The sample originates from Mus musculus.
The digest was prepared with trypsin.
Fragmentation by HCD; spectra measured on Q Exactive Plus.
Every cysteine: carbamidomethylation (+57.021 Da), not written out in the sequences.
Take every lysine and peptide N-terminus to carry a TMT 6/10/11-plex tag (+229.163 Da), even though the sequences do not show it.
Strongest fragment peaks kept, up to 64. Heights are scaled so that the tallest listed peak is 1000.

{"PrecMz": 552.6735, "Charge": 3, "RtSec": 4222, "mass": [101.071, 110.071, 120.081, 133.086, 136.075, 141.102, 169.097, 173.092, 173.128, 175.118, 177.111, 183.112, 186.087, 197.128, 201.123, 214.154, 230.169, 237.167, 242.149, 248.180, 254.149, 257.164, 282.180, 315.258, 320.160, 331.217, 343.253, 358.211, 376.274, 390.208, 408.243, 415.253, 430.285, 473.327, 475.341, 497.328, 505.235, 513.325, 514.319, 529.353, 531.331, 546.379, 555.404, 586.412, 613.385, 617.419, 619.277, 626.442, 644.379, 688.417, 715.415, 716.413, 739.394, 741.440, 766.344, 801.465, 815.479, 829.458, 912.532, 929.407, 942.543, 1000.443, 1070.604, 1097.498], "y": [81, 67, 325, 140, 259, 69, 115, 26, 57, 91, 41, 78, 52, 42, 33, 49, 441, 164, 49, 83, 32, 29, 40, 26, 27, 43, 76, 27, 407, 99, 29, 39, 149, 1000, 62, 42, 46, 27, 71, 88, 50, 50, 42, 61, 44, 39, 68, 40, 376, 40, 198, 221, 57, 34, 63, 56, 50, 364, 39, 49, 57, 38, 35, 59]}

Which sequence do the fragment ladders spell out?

The precursor is at m/z 552.6735, its charge is 3+, and its neutral mass is 1654.999 Da.

Beginning at water plus a proton (19.018), read the y ions from the C-terminus:
y1 376.274: +357.256 = K(+229.16)
y2 473.327: +97.053 = P
y3 586.412: +113.085 = L/I
Delta mass, final y ion to intact peptide (MH+): 1069.59 = a stretch that the mass alone does not identify

b ladder, starting at 1.007 for a proton, read from the N-terminus:
b1 343.253: +342.246 = L/I with the terminal +229.16
b2 430.285: +87.032 = S
b3 529.353: +99.068 = V
b4 644.379: +115.026 = D
b5 715.415: +71.036 = A
b6 829.458: +114.043 = N
b7 942.543: +113.085 = L/I
b8 1070.604: +128.061 = Q
Going from the last b ion to the whole peptide (MH+ minus water): 567.39 = a stretch that the mass alone does not identify

The matching peptide is LSVDANLQIPK; 1655.002 Da is its calculated mass. The masses do not tell L from I, so that choice is not read from the ladders.

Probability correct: 0.99
Ions assigned: [(101.07, "imm(Q)"), (186.09, "int(AN)"), (214.15, "int(LQ-28)"), (230.17, "cleaved tag"), (237.17, "y2^2"), (242.15, "int(LQ)"), (315.26, "a1"), (343.25, "b1"), (376.27, "y1"), (430.29, "b2"), (473.33, "y2"), (529.35, "b3"), (586.41, "y3"), (644.38, "b4"), (715.42, "b5"), (801.47, "a6"), (829.46, "b6"), (942.54, "b7"), (1070.60, "b8")]